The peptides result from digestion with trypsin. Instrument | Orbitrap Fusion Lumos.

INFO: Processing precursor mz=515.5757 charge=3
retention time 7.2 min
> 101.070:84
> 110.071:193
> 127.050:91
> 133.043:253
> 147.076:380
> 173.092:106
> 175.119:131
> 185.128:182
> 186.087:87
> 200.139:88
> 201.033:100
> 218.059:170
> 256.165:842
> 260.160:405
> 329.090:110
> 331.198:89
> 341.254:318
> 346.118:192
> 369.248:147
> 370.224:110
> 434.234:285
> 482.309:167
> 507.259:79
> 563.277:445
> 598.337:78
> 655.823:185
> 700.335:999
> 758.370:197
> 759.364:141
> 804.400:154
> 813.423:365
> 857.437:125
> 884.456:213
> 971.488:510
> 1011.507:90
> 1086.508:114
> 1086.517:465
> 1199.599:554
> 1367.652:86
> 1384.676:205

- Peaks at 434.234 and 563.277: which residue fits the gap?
  Observed difference: 129.043. Matching residue: glutamate (E). Residue mass: 129.043.

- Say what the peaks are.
  y1 (175.119); y4 (434.234); y5 (563.277); y6 (700.335); y7 (813.423); y8 (884.456); y9 (971.488); y10 (1086.517); y11 (1199.599); y13 (1384.676); b2 (218.059); b3 (346.118); y12-NH3^2+ (655.823); y13-NH3 (1367.652); b3-NH3 (329.090); a1 (133.043); int AT (173.092); int AL (185.128); int GQ (186.087); immonium Q (101.070); immonium H (110.071)

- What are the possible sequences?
  C[Carbamidomethyl]GQLDSALHEATSR
Conf.: 0.99

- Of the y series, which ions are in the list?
  y1, y4, y5, y6, y7, y8, y9, y10, y11 and y13.